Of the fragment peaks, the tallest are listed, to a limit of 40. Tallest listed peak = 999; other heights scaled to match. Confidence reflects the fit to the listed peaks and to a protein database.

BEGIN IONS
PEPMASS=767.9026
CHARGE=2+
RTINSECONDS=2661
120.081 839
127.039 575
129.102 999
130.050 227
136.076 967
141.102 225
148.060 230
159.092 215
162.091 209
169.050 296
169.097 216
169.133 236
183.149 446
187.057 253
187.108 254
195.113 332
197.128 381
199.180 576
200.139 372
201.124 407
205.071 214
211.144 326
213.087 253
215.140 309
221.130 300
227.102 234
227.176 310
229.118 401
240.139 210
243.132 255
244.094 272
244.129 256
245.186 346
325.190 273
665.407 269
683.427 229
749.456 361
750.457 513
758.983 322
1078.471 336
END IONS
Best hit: GKDYVVEDGDVLLI
How sure: 50%
Peak annotations: 136.076 Imm-Y, 169.097 b2-NH3, 227.176 y2-H2O, 245.186 y2, 1078.471 b10

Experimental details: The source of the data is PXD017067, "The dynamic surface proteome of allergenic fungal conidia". Conditions of this sample: organism: Alternaria alternata; material: resting conidia. Digestion: trypsin. Instrument for these spectra: Q Exactive.